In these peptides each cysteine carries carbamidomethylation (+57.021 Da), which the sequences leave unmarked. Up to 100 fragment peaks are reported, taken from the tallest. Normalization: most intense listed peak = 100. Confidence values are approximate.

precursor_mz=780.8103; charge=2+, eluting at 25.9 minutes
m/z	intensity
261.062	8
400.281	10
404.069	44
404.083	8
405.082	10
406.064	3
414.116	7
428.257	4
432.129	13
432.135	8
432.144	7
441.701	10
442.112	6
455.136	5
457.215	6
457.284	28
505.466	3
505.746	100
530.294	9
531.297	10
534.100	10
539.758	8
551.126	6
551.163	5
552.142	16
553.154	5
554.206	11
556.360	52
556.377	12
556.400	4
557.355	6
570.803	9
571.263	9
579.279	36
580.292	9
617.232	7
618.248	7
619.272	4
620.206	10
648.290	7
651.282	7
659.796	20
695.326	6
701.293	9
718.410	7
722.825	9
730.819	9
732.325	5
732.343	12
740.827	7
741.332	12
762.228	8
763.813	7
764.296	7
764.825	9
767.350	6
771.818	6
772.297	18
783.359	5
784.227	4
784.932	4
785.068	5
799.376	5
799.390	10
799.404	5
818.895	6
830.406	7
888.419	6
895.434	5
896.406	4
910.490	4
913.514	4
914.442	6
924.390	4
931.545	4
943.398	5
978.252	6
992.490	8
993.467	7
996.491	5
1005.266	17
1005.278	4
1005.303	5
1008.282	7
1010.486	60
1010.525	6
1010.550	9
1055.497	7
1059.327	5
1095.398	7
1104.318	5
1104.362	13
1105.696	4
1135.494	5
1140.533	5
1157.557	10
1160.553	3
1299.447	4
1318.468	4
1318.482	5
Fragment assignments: 457.284 is y4, 556.360 is y5, 799.390 is y6, 457.215 is y7^2, 1010.486 is y8, 505.746 is y8^2, 1157.557 is y9, 579.279 is y9^2, 404.069 is b2, 762.228 is b5, 1005.266 is b6, 1104.318 is b7, 896.406 is y7-NH3, 993.467 is y8-NH3, 1140.533 is y9-NH3, 1299.447 is b9-H2O, 771.818 is p-H2O^2, 772.297 is p-NH3^2, 455.136 is int PNY(+79.97), 554.206 is int PNY(+79.97)V
Sequence: Y(+79.97)CFPNY(+79.97)VGRPK (0.99)
Modifications: phosphorylation on Y1 and phosphorylation on Y6 | Molecular formula: C65H95N17O22P2S | Precursor mass error: +1.7 ppm | Neutral mass: 1559.606 Da | Order taken from the database: Y1-C2, G8-K11

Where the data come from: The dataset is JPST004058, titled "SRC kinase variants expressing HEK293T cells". The origin of the sample is Homo sapiens. HEK293T cells expressing GFP-fused SRC kinase domain variants were compared with GFP-only control cells. Phosphopeptides were enriched and analysed by phosphoproteomics to study the effects of the variants. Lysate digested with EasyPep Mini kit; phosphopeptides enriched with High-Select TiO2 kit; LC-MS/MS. Conditions of this sample: strain: HEK293T; material: cell lysate; extract: TiO2 phosphopeptide enrichment. The digesting enzyme was trypsin.